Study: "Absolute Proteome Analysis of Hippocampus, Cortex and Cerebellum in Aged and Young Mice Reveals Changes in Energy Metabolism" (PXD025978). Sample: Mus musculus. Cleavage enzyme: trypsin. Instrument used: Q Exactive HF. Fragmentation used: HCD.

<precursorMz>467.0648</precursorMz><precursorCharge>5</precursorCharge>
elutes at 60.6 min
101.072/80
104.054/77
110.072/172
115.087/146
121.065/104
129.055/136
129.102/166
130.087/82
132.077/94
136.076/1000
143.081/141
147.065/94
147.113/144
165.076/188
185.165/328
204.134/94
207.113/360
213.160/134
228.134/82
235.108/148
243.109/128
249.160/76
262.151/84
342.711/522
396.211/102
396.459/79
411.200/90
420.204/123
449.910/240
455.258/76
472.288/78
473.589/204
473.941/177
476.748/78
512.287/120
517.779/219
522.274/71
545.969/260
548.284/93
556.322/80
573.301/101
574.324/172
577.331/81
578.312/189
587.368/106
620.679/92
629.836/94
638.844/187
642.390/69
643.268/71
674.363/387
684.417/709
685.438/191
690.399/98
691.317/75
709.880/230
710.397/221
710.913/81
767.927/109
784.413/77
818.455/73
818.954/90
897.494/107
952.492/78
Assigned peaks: 101.07: Imm-Q; 110.07: Imm-H; 129.10: y1-18; 130.09: y1-17; 147.11: y1; 185.17: a2; 213.16: b2; 342.71: y6(2+); 455.26: b4; 473.94: y12(3+); 512.29: y13(3+); 545.97: y14(3+); 573.30: b10-17(2+); 587.37: y5; 684.42: y6; 767.93: y13(2+); 818.46: y14(2+); 818.95: y14(2+) iso1
Suggested sequence: VLNQQLTN(+0.98)HIRDTLPGLRNK (low, 40%) / something unlisted (low, 60%)
Precursor neutral mass: 2330.288 Da